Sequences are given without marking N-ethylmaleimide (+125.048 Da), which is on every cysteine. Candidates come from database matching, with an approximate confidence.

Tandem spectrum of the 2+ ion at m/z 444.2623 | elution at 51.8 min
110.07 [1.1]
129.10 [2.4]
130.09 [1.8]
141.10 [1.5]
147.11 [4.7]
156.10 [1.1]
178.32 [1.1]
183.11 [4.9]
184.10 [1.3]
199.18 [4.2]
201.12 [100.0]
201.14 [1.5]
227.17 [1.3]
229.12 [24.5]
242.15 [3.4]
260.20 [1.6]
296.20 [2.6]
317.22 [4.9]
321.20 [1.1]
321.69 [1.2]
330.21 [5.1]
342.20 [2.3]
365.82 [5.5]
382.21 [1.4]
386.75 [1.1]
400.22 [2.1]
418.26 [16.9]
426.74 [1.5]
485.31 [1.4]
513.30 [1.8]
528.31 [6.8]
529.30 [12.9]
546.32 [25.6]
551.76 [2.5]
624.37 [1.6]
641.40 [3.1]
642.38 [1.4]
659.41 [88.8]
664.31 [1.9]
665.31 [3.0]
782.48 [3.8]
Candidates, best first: {"DLLQTGLK": 0.99}
Calculated monoisotopic mass: 886.5124 Da
Precursor error: -2.6 ppm
Intensity explained: 89%
Backbone bonds with an ion: 7 of 7
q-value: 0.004
Neutral mass: 886.510 Da
Residues whose order the peaks leave open: none
Peaks accounted for:
110.07 [1.1] "?"
129.10 [2.4] "y(1)-H2O"
130.09 [1.8] "y(1)-NH3"
141.10 [1.5] "?"
147.11 [4.7] "y(1)"
156.10 [1.1] "?"
178.32 [1.1] "?"
183.11 [4.9] "?"
184.10 [1.3] "?"
199.18 [4.2] "int(LL-CO)"
201.12 [100.0] "a(2)"
201.14 [1.5] "?"
227.17 [1.3] "int(LL)"
229.12 [24.5] "b(2)"
242.15 [3.4] "int(LQ)"
260.20 [1.6] "y(2)"
296.20 [2.6] "?"
317.22 [4.9] "y(3)"
321.20 [1.1] "y(6)-H2O^2"
321.69 [1.2] "y(6)-NH3^2"
330.21 [5.1] "y(6)^2"
342.20 [2.3] "b(3)"
365.82 [5.5] "?"
382.21 [1.4] "?"
386.75 [1.1] "y(7)^2"
400.22 [2.1] "int(LQTG)"
418.26 [16.9] "y(4)"
426.74 [1.5] "?"
485.31 [1.4] "?"
513.30 [1.8] "?"
528.31 [6.8] "y(5)-H2O"
529.30 [12.9] "y(5)-NH3"
546.32 [25.6] "y(5)"
551.76 [2.5] "?"
624.37 [1.6] "?"
641.40 [3.1] "y(6)-H2O"
642.38 [1.4] "y(6)-NH3"
659.41 [88.8] "y(6)"
664.31 [1.9] "?"
665.31 [3.0] "?"
782.48 [3.8] "?"

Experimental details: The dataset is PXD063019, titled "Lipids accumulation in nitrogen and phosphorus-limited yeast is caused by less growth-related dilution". The study covers Yarrowia lipolytica and Rhodotorula toruloides. The study tests whether lipid accumulation in nitrogen- or phosphorus-limited oleaginous yeasts comes from higher lipid biosynthetic flux or from less dilution by growth, using 13C-glucose tracing and quantitative proteomics in Rhodotorula toruloides and Yarrowia lipolytica. These runs are label-free, absolute-quantification proteomics of R. toruloides lysate spiked with the UPS2 standard and fractionated by reverse-phase HPLC. Recorded for this sample: strain: IFO0880; material: cells; method: label-free data-dependent acquisition, Orbitrap Fusion Lumos. For digestion, trypsin was used. Precursors were fragmented using HCD.